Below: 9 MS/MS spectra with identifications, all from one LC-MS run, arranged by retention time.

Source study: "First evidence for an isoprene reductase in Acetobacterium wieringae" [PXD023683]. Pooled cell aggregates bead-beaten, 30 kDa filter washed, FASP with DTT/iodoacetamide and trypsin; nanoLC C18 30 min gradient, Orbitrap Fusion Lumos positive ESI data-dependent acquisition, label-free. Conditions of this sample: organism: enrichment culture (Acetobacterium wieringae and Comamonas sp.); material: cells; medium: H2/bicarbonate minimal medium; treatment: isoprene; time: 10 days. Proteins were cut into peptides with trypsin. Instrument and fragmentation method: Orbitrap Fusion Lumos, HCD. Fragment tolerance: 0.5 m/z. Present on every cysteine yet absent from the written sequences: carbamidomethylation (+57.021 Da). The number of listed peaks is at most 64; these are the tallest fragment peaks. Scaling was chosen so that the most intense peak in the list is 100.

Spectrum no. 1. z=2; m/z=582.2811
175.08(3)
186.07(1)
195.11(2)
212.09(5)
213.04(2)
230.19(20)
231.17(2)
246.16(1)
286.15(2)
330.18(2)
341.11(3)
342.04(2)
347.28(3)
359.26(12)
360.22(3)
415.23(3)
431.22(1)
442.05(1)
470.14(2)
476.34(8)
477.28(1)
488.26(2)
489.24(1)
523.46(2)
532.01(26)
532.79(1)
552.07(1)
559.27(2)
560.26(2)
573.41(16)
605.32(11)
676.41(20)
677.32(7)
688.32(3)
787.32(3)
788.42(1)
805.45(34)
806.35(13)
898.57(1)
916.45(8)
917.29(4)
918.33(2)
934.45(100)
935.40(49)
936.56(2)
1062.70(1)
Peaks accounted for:
y8	934.45
y8 M+1	935.40
y7	805.45
y9(2+)	532.01
b2	230.19
y6	676.41
prec-18(2+)	573.41
y7 M+1	806.35
b3	359.26
y5	605.32
y4	476.34
y8-18	916.45
y6 M+1	677.32
b2-18	212.09
y8-18 M+1	917.29
y3	347.28
y7-18	787.32
b3-18	341.11
y1	175.08
b3 M+1	360.22
b6	688.32
b5	559.27
b4-18	470.14
b4	488.26
y4 M+1	477.28
y2	246.16
Likeliest peptide: TKEEAEETAR
Reliability: secure, 99%
Precursor mass error: +0.9 ppm

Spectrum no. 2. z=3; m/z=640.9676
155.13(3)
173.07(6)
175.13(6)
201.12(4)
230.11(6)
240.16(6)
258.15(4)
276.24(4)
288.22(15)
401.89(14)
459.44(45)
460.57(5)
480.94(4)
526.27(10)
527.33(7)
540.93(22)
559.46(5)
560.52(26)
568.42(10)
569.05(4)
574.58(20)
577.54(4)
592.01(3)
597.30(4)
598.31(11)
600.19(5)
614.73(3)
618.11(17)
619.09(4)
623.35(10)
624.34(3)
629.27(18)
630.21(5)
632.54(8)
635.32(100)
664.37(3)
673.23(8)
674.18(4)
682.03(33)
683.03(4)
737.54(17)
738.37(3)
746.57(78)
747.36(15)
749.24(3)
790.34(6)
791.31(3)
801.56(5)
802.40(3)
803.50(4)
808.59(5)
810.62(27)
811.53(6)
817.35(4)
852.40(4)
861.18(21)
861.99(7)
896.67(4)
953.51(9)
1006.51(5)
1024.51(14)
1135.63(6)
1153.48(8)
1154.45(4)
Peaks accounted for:
prec-18(3+)	635.32
y12(2+)	746.57
y7(2+)	459.44
y11(2+)	682.03
y13(2+)	810.62
y9(2+) or b10(2+)	560.52
y13(3+)	540.93
y14(2+)	861.18
y14(3+)	574.58
y5-17 or b11-18(2+)	629.27
y10(2+)	618.11
y12-18(2+)	737.54
y2	288.22
b7(2+) or y6(2+)	401.89
y15(3+)	598.31
y14-18(3+)	568.42
y11-18(2+) or y11-17(2+)	673.23
y1	175.13
a2	173.07
b5	559.46
y15(2+)	896.67
b2	201.12
b14(2+)	817.35
Likeliest peptide: EATKEQDSDDRTQEIR
Reliability: secure, 99%
Precursor mass error: -0.6 ppm

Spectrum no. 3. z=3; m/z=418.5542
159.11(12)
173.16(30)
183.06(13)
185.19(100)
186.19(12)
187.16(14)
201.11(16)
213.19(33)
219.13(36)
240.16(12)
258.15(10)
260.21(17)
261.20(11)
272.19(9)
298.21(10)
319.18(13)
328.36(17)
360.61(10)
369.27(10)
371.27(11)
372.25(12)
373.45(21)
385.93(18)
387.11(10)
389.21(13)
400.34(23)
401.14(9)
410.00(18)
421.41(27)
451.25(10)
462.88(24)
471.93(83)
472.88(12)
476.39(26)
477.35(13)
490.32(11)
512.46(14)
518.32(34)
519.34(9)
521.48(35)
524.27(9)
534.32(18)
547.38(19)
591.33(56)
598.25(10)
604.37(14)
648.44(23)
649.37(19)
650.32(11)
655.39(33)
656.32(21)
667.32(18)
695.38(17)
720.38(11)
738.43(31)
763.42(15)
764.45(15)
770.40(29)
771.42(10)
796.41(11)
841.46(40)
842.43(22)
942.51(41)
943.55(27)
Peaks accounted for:
a2	185.19
y9(2+)	471.93
y9	942.51
y8	841.46
y6(3+)	219.13
y10(2+)	521.48
y5	518.32
y6	655.39
b2	213.19
y7	770.40
y8(2+)	421.41
y9 M+1	943.55
y8 M+1	842.43
y7(2+) or y11(3+)	385.93
y6(2+)	328.36
y7 M+1	771.42
y5 M+1	519.34
Likeliest peptide: VIVTADHGNAEK
Reliability: secure, 98%
Precursor mass error: -0.3 ppm

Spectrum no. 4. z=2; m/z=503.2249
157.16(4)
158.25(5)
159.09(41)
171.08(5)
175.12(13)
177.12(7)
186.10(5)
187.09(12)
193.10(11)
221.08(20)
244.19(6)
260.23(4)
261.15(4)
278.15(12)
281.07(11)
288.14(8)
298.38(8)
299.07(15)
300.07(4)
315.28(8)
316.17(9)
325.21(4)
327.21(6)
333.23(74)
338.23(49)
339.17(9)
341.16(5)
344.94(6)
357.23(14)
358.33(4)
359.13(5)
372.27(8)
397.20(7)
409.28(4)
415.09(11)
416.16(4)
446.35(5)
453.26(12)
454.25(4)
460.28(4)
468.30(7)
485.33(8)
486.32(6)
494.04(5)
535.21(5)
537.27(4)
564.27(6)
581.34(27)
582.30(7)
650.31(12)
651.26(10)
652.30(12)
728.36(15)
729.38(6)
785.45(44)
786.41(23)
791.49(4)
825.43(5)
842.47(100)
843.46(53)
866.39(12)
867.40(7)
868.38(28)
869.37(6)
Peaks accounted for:
y7	842.47
y7 M+1	843.46
y2	338.23
y6	785.45
y4	581.34
y6 M+1	786.41
b2	221.08
y5	728.36
y1	175.12
b3	278.15
b6-18	650.31
y3	453.26
a2	193.10
y4 M+1	582.30
a4	397.20
y5 M+1	729.38
y4-17	564.27
b5-18	535.21
y7-17	825.43
b3-18	260.23
y3 M+1	454.25
y1-18	157.16
Likeliest peptide: YGGFQDYR
Reliability: secure, 99%
Precursor mass error: +0.1 ppm

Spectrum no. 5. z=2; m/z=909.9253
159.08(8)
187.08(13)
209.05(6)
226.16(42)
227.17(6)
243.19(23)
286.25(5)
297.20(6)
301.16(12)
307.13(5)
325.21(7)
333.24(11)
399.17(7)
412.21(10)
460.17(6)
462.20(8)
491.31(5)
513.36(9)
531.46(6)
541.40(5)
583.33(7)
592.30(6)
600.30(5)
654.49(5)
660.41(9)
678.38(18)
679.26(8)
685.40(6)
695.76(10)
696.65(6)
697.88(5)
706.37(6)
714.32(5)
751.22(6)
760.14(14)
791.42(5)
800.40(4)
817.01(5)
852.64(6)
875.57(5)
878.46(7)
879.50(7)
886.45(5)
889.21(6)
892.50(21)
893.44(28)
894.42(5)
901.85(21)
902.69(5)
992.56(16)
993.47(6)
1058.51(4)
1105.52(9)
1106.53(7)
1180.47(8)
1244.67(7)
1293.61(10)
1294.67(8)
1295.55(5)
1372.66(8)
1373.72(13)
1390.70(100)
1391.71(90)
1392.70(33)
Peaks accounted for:
y13	1390.70
y13 M+1	1391.71
y6	678.38
y9	992.56
y14(2+)	760.14
y13-17	1373.72
b2	187.08
b3	301.16
y3	333.24
b4-17	412.21
y13(2+)	695.76
y12	1293.61
y10	1105.52
y6-18	660.41
y13-18	1372.66
y12 M+1	1294.67
a2	159.08
y6 M+1	679.26
y4	462.20
y8	878.46
y10 M+1	1106.53
b6	583.33
y9 M+1	993.47
y16(2+)	852.64
b7	714.32
y7	791.42
y15(2+)	817.01
Likeliest peptide: DANKPGMINSISEEGEK
Reliability: probable, 90%
Precursor mass error: -5.8 ppm

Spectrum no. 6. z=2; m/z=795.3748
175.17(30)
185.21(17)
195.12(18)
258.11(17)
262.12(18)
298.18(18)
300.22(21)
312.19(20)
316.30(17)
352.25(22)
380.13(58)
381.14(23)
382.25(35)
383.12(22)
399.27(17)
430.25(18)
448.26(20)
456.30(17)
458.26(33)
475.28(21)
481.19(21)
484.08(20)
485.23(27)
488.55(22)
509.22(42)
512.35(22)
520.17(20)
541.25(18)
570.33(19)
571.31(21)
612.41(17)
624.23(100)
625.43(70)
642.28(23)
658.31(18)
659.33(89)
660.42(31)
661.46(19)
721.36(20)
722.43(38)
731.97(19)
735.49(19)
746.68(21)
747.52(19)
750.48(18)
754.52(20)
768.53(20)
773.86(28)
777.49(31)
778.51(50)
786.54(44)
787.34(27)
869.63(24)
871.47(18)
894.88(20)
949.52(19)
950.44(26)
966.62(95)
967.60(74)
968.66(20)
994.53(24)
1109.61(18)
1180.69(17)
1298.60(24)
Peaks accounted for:
b5	624.23
y9	966.62
y6	659.33
y9 M+1	967.60
b3	380.13
prec-18(2+)	786.54
b4	509.22
b13(2+)	722.43
y6 M+1	660.42
y8	869.63
a3	352.25
a4	481.19
b6	721.36
y9(2+)	484.08
y4	448.26
y9-17	949.52
y4-18	430.25
y10(2+)	541.25
Likeliest peptide: [Gln->pyro-Glu]-QMHEDPPIPNFGPK
Reliability: secure, 98%
Precursor mass error: +0.4 ppm

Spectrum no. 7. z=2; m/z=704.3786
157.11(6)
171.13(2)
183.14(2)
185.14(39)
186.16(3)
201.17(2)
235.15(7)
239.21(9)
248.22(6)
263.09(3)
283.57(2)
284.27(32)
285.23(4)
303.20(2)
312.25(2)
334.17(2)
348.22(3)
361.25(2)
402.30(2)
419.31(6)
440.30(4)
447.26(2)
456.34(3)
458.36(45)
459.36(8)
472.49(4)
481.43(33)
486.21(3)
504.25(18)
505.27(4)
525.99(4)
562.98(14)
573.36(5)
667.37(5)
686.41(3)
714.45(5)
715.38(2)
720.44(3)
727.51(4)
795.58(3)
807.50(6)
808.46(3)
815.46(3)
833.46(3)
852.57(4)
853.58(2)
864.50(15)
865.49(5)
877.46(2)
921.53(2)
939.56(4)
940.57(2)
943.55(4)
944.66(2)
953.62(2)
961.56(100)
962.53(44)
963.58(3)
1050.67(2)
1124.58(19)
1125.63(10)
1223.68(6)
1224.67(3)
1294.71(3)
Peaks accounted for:
y9	961.56
y4	458.36
y9 M+1	962.53
b2	185.14
y9(2+)	481.43
b3	284.27
y10	1124.58
y8	864.50
y10(2+)	562.98
y10 M+1	1125.63
y4 M+1	459.36
y2	248.22
a2	157.11
y11	1223.68
a4	419.31
y8 M+1	865.49
y5	573.36
y9-18	943.55
y4-18	440.30
y6	720.44
y11 M+1	1224.67
y12	1294.71
y9-18 M+1	944.66
b4	447.26
y3	361.25
Likeliest peptide: IAVYPGSFDPITK
Reliability: secure, 99%
Precursor mass error: -1.4 ppm

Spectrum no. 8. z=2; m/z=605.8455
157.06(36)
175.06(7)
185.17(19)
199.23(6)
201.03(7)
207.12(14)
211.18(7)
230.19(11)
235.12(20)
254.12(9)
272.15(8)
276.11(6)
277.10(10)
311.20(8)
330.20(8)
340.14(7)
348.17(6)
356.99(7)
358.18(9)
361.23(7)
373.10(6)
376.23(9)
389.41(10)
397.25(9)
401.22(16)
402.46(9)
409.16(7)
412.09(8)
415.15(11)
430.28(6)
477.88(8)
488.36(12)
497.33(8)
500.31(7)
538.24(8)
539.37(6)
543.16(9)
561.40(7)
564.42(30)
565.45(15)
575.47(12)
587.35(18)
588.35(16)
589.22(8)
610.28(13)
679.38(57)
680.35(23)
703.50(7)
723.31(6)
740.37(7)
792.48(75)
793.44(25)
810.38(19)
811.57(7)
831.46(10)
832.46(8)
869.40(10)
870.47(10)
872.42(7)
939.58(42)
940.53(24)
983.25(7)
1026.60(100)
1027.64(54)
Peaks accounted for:
y8	1026.60
y6	792.48
y5	679.38
y8 M+1	1027.64
y7	939.58
a2	157.06
y4	564.42
y6 M+1	793.44
y7 M+1	940.53
y5 M+1	680.35
b2	185.17
b7	810.38
b4-18 or y3	401.22
y4 M+1	565.45
b3-18	254.12
b3	272.15
y1	175.06
y9-18(2+)	561.40
b7 M+1	811.57
y5(2+)	340.14
Likeliest peptide: ALSFIDYIIR
Reliability: secure, 99%
Precursor mass error: +0.6 ppm

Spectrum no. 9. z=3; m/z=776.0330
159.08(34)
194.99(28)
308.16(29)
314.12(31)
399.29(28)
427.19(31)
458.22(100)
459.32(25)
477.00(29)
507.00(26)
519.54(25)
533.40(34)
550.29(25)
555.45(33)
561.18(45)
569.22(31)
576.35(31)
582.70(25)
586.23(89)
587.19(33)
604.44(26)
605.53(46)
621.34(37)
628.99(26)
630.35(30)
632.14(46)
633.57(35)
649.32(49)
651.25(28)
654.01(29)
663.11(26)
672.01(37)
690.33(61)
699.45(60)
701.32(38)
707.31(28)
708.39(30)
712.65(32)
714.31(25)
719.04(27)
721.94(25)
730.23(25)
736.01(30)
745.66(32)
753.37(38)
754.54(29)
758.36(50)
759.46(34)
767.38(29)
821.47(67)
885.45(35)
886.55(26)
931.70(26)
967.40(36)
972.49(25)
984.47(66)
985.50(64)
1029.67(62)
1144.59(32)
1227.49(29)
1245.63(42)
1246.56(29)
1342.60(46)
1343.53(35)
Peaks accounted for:
y4	458.22
y5	586.23
b8	821.47
b9	984.47
y9	1029.67
y6	699.45
b6 or b12(2+)	649.32
y12	1342.60
y11	1245.63
y13(2+)	753.37
y12(2+)	672.01
b9-17	967.40
y12 M+1	1343.53
y7	885.45
immonium W	159.08
y5 M+1	587.19
y10	1144.59
b3	308.16
y11 M+1	1246.56
b2	194.99
b11-18(2+)	582.70
y4 M+1	459.32
b5	550.29
y8	972.49
Likeliest peptide: GHIQNVGDYPTDGSWIQGPER
Reliability: secure, 99%
Precursor mass error: -0.1 ppm